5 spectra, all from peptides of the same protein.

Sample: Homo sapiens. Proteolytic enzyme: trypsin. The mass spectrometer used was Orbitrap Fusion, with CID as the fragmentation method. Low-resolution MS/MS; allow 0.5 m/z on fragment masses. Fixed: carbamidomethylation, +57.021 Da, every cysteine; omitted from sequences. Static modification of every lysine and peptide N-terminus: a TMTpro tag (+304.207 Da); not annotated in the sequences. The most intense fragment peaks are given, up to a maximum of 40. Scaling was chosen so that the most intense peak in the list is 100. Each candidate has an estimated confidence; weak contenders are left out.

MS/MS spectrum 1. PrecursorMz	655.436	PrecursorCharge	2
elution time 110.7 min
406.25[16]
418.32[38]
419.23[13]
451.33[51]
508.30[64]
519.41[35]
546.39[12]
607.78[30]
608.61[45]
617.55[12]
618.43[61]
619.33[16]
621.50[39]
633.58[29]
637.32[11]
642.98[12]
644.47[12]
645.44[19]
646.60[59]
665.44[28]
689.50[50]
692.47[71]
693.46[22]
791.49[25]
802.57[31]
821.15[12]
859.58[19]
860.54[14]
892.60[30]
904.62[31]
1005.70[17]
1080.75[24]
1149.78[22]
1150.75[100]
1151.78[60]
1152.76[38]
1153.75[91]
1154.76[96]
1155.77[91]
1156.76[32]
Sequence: TLVALGK
Posterior probability: 99%
Matched peaks: b(1) (406.25); y(1) (451.33); y(2) (508.30); b(2) (519.41); b(3) (618.43); b(3) 13C (619.33); y(3) (621.50); prec-H2O^2 (646.60); b(4) (689.50); y(4) (692.47); y(4) 13C (693.46); y(5) (791.49); b(5) (802.57); b(6) (859.58); y(6) (904.62)

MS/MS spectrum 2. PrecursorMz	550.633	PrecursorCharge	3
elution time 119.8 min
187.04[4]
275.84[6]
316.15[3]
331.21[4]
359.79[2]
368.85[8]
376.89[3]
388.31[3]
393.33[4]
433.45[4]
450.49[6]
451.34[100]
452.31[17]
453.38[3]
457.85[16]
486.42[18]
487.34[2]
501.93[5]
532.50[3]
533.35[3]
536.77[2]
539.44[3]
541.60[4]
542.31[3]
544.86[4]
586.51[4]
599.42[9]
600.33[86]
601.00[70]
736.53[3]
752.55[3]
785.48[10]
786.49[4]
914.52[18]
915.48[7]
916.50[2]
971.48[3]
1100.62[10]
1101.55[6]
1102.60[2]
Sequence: YMWEGEVK
Posterior probability: 99%
Matched peaks: y(2)^2 (275.84); y(4)-H2O^2 (359.79); y(4)^2 (368.85); y(1) (451.34); y(1) 13C (452.31); b(4)^2 (457.85); b(5)^2 (486.42); y(2)-H2O (532.50); y(2)-NH3 (533.35); b(2) (599.42); b(7)^2 (600.33); y(4) (736.53); b(3) (785.48); b(3) 13C (786.49); b(4) (914.52); b(4) 13C (915.48); b(5) (971.48); b(6) (1100.62); b(6) 13C (1101.55)

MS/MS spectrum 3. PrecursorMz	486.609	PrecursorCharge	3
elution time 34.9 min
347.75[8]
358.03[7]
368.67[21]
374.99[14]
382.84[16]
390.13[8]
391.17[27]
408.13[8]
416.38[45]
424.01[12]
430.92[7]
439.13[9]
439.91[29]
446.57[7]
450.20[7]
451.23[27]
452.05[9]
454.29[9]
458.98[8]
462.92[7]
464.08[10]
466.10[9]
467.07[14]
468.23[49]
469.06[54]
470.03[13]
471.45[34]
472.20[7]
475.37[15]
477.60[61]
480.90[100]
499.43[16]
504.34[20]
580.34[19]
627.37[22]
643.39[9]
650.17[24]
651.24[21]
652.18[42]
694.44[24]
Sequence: GHQHNEK
Posterior probability: 95%
Matched peaks: y(3)^2 (347.75); b(4)^2 (382.84); y(4)^2 (416.38); b(5)-H2O^2 (430.92); b(5)^2 (439.91); y(1) (451.23); y(1) 13C (452.05); a(2) or y(5)-H2O^2 (471.45); b(6)^2 (504.34); y(2) (580.34); b(3) (627.37); y(3) (694.44)

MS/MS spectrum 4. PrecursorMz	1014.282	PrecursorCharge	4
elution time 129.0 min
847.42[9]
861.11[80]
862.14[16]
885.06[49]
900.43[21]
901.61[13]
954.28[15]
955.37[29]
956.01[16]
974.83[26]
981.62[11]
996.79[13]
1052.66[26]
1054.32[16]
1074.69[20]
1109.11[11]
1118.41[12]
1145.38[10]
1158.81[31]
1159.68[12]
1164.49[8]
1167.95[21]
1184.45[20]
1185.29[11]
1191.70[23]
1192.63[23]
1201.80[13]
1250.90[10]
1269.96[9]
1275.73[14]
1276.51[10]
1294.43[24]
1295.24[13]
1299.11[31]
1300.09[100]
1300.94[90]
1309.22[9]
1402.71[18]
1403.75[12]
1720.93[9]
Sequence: FLYGDEEEDLKAESVPKPLGSSESEVMR
Posterior probability: 99%
Matched peaks: y(18)^3 (847.42); y(13)^2 (861.11); y(19)^3 (885.06); b(5) (900.43); b(5) 13C (901.61); y(15)^2 (954.28); b(11)^2 (974.83); y(9) (981.62); y(23)^3 (1052.66); y(17)^2 (1054.32); b(13)^2 (1074.69); b(14)-H2O^2 (1109.11); b(14)^2 (1118.41); b(7) or b(15)-H2O^2 (1158.81); b(15)^2 (1167.95); y(11) (1191.70); y(27)^3 (1201.80); b(27)^3 (1294.43); b(9) (1402.71); b(9) 13C (1403.75); y(13) (1720.93)

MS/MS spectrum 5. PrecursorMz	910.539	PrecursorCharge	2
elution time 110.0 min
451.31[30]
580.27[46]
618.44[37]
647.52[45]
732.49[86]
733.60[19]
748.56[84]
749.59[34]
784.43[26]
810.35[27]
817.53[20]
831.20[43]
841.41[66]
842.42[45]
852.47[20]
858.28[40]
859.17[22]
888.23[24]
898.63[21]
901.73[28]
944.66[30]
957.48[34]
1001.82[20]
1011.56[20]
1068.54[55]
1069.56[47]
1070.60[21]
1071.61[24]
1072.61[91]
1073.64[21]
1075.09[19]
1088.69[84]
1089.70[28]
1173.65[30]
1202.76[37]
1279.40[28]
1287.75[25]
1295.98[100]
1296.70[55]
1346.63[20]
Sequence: SLLNPQDTPVK
Posterior probability: 99%
Matched peaks: y(1) (451.31); b(3) (618.44); y(3) (647.52); b(4) (732.49); b(4) 13C (733.60); y(4) (748.56); y(4) 13C (749.59); prec-H2O^2 (901.73); b(6) (957.48); y(7)-NH3 (1071.61); b(7) (1072.61); b(7) 13C (1073.64); y(7) (1088.69); y(7) 13C (1089.70); b(8) (1173.65); y(8) (1202.76)

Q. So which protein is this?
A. Zinc finger protein 318 (ZNF318, Q5VUA4).